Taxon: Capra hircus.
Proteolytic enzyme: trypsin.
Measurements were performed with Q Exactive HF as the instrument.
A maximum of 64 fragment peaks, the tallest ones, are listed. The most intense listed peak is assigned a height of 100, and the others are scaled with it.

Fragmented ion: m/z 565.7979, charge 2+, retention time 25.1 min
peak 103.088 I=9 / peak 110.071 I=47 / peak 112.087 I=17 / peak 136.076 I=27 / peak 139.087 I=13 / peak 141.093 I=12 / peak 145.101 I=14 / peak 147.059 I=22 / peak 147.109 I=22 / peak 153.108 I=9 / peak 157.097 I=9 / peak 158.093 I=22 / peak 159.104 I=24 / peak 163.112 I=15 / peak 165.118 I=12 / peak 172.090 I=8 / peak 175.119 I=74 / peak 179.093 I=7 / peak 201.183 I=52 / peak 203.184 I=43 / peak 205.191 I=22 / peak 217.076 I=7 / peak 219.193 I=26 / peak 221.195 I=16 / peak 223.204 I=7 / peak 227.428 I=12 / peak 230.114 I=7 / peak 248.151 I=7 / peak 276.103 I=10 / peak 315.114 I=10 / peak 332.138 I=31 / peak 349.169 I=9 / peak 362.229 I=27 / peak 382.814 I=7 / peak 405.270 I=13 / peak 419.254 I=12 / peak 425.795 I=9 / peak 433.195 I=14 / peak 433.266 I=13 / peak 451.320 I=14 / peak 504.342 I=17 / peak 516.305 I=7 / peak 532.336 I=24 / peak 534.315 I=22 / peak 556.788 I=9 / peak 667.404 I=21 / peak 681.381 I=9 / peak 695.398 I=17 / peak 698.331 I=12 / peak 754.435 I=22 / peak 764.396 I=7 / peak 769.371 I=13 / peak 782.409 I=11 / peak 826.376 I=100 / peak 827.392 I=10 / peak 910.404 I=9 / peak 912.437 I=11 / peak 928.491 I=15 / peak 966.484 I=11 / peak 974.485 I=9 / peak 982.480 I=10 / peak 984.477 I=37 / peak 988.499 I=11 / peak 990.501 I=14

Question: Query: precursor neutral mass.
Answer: Mass (neutral) 1129.581 Da, computed as (m/z − 1.00728) × 2.

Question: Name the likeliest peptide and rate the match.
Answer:
1. [iTRAQ8plex]-GATFTC[Propionamide]R	90%

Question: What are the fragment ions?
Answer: y1 at 175.12, y2-NH3 at 332.14, b1 at 362.23, y1-NH3 at 158.09, b3 at 534.32, imm. R-NH3 at 112.09, a2 at 405.27, y6 at 769.37, b2 at 433.27, y5 at 698.33, b4 at 681.38, y2 at 349.17, precursor-H2O^2+ at 556.79, b3-H2O at 516.31

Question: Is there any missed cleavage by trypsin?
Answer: Missed sites: 0.

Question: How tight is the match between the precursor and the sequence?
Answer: Calculated m/z 565.8001 implies an error of -3.9 ppm.

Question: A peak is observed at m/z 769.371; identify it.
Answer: The ion y6 accounts for m/z 769.371: the last 6 residues (ATFTCR), charge 1+.